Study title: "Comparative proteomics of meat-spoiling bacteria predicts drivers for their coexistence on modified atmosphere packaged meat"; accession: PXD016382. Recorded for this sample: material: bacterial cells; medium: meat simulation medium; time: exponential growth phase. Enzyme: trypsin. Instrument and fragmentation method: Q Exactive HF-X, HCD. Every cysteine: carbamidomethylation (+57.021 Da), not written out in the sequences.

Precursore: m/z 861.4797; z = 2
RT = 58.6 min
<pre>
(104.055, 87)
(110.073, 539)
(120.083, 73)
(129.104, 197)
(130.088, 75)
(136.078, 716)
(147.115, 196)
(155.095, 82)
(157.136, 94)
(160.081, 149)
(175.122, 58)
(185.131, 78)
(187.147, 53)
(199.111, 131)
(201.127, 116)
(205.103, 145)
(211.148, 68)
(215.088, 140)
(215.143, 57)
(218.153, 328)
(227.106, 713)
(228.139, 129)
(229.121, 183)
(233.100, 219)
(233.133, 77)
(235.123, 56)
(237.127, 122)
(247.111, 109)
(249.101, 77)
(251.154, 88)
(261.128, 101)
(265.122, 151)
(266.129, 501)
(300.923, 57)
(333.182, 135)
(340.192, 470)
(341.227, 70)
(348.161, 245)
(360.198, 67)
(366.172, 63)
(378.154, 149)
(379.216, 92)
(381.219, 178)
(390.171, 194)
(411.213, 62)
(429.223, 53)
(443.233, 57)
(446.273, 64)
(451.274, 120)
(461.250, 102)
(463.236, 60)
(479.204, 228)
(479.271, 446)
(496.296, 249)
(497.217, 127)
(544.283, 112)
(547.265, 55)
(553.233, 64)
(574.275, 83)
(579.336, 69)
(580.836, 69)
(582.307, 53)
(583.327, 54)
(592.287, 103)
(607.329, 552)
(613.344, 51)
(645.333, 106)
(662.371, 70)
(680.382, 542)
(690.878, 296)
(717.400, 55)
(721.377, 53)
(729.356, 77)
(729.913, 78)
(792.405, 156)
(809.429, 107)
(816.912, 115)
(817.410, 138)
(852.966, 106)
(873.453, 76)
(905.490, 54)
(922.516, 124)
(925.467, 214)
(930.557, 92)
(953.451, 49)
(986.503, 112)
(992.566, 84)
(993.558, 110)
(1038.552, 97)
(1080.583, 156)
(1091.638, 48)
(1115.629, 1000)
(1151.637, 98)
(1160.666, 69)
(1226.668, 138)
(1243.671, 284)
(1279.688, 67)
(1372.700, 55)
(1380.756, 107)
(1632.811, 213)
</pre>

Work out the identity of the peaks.
y9 = 1115.629; immonium Y = 136.078; b5 = 607.329; immonium H = 110.073; b4 = 479.271; y2 = 218.153; y11^2 = 690.878; y1-H2O = 129.104; y1 = 147.115; b2 = 229.121; y3 = 381.219; y6 = 792.405; y10-NH3 = 1226.668; a4 = 451.274; a2 = 201.127; y4 = 544.283; y11 = 1380.756; y5 = 645.333; precursor-NH3^2 = 852.966; IHQ internal = 379.216; b8 = 930.557; y1-NH3 = 130.088; immonium F = 120.083; b11-H2O^2 = 662.371; b10-H2O^2 = 580.836; a5 = 579.336; b10-H2O = 1160.666; y7 = 905.490; y10-H2O^2 = 613.344

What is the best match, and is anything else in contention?
DLIHQPLIFTYYAK [0.99]

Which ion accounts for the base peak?
That peak, m/z 1115.629, is y9: the last 9 residues (PLIFTYYAK), charge 1+.

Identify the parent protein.
Endolytic murein transglycosylase (mltG, A0A1D2LB22, Brochothrix thermosphacta), residues 69 to 82 (other genes whose proteins hold it: 1).

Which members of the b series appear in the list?
b2, b4, b5 and b8.